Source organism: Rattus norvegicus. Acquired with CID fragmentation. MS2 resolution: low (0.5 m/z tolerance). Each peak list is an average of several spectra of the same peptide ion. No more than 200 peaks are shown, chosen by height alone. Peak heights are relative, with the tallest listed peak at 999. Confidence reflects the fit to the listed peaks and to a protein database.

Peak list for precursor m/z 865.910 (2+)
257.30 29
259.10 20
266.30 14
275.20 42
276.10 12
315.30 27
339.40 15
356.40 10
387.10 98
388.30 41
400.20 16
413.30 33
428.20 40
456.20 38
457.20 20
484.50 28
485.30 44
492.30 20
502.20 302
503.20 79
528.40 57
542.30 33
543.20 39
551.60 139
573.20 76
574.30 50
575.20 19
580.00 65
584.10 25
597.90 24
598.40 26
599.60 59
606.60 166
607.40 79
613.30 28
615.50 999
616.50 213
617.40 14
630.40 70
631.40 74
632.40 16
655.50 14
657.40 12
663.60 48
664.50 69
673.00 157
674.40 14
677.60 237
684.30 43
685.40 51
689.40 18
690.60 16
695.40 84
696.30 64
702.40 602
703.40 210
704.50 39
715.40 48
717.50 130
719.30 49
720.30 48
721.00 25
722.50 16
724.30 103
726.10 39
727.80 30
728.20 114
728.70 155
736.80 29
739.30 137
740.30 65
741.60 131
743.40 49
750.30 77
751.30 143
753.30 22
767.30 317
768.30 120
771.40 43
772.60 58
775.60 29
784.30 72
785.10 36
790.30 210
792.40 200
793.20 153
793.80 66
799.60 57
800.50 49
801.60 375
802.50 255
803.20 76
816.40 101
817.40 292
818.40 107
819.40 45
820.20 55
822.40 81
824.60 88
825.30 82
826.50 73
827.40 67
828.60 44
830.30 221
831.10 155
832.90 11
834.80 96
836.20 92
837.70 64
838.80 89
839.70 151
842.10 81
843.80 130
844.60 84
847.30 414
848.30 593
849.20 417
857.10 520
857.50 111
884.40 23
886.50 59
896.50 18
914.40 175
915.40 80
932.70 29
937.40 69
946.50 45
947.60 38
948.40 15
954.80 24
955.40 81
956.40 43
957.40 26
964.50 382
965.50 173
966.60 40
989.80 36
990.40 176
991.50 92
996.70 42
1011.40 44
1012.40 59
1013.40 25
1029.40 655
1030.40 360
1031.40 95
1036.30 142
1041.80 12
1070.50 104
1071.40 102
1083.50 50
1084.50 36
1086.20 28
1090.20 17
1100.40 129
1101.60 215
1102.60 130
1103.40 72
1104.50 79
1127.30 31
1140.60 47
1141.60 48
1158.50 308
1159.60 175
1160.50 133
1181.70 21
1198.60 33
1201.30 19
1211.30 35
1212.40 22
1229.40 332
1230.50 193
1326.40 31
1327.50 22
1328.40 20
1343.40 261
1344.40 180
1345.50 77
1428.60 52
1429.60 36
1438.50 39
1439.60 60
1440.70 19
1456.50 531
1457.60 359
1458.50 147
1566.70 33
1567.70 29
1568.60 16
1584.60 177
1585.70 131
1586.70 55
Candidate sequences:
#1 Q(pyro)FQDAGHFDAENIKK (prob. 99%)
Modifications: cyclisation to pyroglutamate on Q1; Chemical formula: C77H111N21O25; Theoretical neutral mass: 1729.8060 Da; Bond coverage: 12 of 14; Protein: Spectrin alpha chain, non-erythrocytic 1 (Sptan1, P16086); Residues: 743-757; Species: Rattus norvegicus
Labelled peaks: b2 259.10; y2 275.20; b3 387.10; y3 388.30; b4 or y4 502.20; b5 573.20; y11(2+) or b11(2+) 615.50; y5 631.40; y5 13C 632.40; y12(2+) 673.00; y6 702.40; y6 13C 703.40; a7 739.30; b7-NH3 750.30; b7 767.30; b7 13C 768.30; y7 817.40; y7 13C 818.40; precursor-H2O(2+) 857.10; b8 914.40; b8 13C 915.40; y8-H2O 946.50; y8 964.50; y8 13C 965.50; b9-H2O 1011.40; b9-NH3 1012.40; b9-NH3 13C 1013.40; b9 1029.40; b9 13C 1030.40; b10 1100.40; y9 1101.60; y9 13C 1102.60; y10-H2O 1140.60; y10 1158.50; y10 13C 1159.60; b11 1229.40; b11 13C 1230.50; b12-NH3 1326.40; b12 1343.40; b12 13C 1344.40; a13 1428.60; b13-H2O 1438.50; b13-NH3 1439.60; b13-NH3 13C 1440.70; b13 1456.50; b13 13C 1457.60; b14-H2O 1566.70; b14 1584.60; b14 13C 1585.70